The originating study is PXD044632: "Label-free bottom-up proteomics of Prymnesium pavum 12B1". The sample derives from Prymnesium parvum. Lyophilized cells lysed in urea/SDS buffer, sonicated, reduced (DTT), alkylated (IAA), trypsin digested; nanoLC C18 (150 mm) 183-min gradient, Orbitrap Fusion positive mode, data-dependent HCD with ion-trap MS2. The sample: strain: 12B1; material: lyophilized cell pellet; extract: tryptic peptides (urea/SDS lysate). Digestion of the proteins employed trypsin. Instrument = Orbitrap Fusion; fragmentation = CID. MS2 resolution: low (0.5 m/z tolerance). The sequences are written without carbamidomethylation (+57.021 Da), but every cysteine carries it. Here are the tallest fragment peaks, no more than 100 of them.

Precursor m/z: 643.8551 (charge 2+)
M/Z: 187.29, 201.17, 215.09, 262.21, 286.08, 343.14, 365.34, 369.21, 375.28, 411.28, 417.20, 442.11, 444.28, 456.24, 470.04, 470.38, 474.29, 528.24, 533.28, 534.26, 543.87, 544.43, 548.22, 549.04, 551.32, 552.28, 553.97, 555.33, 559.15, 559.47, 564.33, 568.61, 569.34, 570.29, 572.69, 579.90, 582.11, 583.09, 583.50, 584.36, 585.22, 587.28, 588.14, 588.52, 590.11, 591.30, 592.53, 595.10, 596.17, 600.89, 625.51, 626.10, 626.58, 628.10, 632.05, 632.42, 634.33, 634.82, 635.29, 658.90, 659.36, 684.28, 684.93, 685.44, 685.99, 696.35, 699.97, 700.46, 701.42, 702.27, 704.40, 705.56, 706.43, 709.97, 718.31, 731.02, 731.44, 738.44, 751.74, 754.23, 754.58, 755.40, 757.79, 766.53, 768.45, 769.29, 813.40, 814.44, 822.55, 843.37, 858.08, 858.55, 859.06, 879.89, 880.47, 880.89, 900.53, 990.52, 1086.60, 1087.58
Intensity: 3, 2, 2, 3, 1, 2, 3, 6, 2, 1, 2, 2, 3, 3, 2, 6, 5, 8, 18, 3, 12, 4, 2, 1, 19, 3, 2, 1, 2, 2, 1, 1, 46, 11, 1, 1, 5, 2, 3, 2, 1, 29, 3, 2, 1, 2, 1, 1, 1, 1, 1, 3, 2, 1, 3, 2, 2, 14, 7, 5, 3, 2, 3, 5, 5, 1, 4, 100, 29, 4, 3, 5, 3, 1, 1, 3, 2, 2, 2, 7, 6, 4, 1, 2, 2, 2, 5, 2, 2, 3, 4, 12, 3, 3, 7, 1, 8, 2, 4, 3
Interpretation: VTWSIPEVLSR
Match probability: 0.99
Mods: none; Calculated monoisotopic mass: 1285.7030 Da; Precursor mass error: -5.7 ppm; Share of listed intensity explained: 49%; Backbone bonds with an ion: 4 of 10; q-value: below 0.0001; Stretches of unproven order: V1-T2, S4-I5, P6-L9, S10-R11
Fragment matches:
262.21 → y(2)
369.21 → b(3)-H2O
543.87 → y(9)++
569.34 → b(5)-H2O
570.29 → b(5)-H2O iso1
587.28 → b(5)
588.14 → b(5) iso1
634.82 → parent-H2O++
700.46 → y(6)
701.42 → y(6) iso1
900.53 → y(8)
1086.60 → y(9)
1087.58 → y(9) iso1